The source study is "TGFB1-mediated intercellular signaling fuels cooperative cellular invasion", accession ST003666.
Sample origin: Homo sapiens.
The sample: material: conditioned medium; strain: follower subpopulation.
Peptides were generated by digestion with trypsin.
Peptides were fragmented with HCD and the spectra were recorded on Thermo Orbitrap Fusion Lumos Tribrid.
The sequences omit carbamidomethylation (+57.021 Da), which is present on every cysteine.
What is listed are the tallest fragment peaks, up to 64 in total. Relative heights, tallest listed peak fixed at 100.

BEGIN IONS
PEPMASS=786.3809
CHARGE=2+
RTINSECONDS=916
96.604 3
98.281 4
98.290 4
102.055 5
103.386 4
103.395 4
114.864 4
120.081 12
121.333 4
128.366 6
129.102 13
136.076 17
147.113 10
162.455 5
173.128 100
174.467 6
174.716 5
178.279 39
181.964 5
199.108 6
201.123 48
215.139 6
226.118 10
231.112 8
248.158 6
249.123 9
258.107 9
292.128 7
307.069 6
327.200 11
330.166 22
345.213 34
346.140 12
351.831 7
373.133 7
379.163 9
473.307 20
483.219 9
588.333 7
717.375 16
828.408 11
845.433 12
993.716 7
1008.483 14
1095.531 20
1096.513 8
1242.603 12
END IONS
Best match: SLEFSYQEDKPTK
Confidence: secure, 99%
PTMs: none | Elemental formula: C70H106N16O25 | Monoisotopic mass: 1570.7515 Da | Matched intensity: 69% | Bonds covered: 10 of 12 | Protein: Peroxidasin homolog (PXDN, Q92626) | Location: 1337-1349 | Precursor neutral mass: 1570.747 Da | Stretches of unproven order: S1-L2, S5-Y6
Peak annotations: a2 (173.128); b2 (201.123); y3 (345.213); b3 (330.166); y4 (473.307); y9 (1095.531); imm(Y) (136.076); y6 (717.375); y1-H2O (129.102); imm(F) (120.081); y10 (1242.603); y7 (845.433); y7-NH3 (828.408); y3-H2O (327.200); y1 (147.113); internal SYQ (379.163); internal QE (258.107); y5 (588.333); internal YQ (292.128); internal QED (373.133); internal PT (199.108); y2 (248.158); imm(E) (102.055)